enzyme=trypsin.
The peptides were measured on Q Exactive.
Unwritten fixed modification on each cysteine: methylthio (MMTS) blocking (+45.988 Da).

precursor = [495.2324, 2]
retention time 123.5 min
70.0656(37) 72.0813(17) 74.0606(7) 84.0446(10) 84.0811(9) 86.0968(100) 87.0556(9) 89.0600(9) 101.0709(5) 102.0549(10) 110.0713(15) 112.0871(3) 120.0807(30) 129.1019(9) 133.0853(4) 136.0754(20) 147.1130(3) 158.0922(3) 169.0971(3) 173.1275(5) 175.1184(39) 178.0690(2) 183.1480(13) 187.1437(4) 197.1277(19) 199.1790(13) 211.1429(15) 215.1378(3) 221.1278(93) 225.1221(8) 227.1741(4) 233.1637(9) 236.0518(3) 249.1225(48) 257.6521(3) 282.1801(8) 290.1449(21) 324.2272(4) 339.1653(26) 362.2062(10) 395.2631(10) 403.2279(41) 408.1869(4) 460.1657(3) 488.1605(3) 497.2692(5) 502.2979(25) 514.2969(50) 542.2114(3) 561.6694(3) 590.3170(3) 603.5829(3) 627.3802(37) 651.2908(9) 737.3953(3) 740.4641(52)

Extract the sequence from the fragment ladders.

A precursor at m/z 495.2324 with charge 2+ means a neutral mass of 988.450 Da.

With water plus a proton (19.018) as the starting point, the y ladder from the C-terminus reads:
y1 175.1184: +156.1006 = R
y2 290.1449: +115.0265 = D
y3 403.2279: +113.0830 = L/I
y4 502.2979: +99.0700 = V
y5 651.2908: +148.9929 = C(+45.99)
From the last y ion to the whole peptide (MH+): 338.17 = a gap of unknown composition

b series, read from the N-terminus, starting from a proton (1.007):
b 225.1221: +224.1148 = a gap of unknown composition
b 339.1653: +114.0432 = N
b 488.1605: +148.9952 = C(+45.99)

These singly charged ions give only part of the sequence: [224.1148]NCVLDR. Any L could be I.

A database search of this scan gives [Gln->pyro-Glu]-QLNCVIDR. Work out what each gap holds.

224.1148 = [Gln->pyro-Glu]-QL (calculated 224.116)
Peptide mass: 988.447 Da (calculated).

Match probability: 99%
Fragment ions:
72.0813,Imm-V
84.0446,a1
86.0968,Imm-L/I
87.0556,Imm-N
101.0709,Imm-Q
112.0871,Imm-R-NH3
158.0922,y1-NH3
175.1184,y1
197.1277,a2
225.1221,b2
290.1449,y2
339.1653,b3
403.2279,y3
460.1657,a4
488.1605,b4
502.2979,y4
651.2908,y5
Further peaks fit a co-eluting peptide: TFILPLER/2 at m/z 494.80, with b2 249.1225, b3 362.2062, y4 514.2969, y5 627.3802, y6 740.4641